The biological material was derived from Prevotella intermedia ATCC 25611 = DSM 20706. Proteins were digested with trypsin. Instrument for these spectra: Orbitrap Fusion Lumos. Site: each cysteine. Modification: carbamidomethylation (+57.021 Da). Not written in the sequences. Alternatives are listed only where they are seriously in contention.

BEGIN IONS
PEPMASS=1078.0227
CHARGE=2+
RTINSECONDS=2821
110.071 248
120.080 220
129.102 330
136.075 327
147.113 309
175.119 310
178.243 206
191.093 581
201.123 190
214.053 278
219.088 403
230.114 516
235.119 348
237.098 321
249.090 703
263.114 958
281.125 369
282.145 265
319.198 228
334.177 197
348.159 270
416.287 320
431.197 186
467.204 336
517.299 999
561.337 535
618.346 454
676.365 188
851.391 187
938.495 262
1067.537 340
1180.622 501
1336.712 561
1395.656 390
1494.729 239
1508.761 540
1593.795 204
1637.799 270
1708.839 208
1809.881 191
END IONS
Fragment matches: 110.071 [imm. H]; 120.080 [imm. F]; 129.102 [y1-H2O]; 136.075 [imm. Y]; 147.113 [y1]; 201.123 [y2-NH3]; 263.114 [b2-H2O]; 281.125 [b2]; 319.198 [y3]; 467.204 [b4-H2O]; 517.299 [y5]; 618.346 [y6]
Peptide call: (+42.01)-THFGLGNDTYFIETPTTAK
Estimated confidence: 35%
Measured neutral mass: 2154.031 Da